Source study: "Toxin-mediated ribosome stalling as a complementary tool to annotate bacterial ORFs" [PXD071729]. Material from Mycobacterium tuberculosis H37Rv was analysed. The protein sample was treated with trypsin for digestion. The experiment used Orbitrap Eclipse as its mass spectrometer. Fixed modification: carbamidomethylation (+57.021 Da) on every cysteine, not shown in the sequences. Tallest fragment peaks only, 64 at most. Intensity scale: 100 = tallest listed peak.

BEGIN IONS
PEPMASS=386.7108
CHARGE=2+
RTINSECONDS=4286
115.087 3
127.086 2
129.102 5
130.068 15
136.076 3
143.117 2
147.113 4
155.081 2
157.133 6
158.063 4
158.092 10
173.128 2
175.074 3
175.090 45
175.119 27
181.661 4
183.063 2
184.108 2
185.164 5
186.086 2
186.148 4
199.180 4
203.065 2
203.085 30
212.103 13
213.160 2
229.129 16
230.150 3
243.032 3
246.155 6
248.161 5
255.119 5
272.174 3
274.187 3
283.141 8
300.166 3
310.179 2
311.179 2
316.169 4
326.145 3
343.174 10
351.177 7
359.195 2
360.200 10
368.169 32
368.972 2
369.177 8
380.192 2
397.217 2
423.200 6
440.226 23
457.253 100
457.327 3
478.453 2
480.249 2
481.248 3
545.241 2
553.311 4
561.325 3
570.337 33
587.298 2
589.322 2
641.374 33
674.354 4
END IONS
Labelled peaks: {"175.119": "y1", "246.155": "y2", "360.200": "y3", "457.253": "y4", "229.129": "y4 2+", "570.337": "y5", "641.374": "y6", "203.085": "b2", "316.169": "b3", "158.092": "y1-NH3", "343.174": "y3-NH3", "440.226": "y4-NH3", "553.311": "y5-NH3", "175.090": "a2", "184.108": "internal PN-CO", "186.086": "internal NA", "212.103": "internal PN", "283.141": "internal PNA"}
Suggested sequence: MALPNAR (confidence 99%)
Calculated mass: 771.4061 Da; Mass error: +1.2 ppm; Matched intensity: 66%; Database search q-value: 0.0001; Protein: ATP-dependent Clp protease proteolytic subunit 2 (clpP2, P9WPC3); Location: 125-131; Order taken from the database: none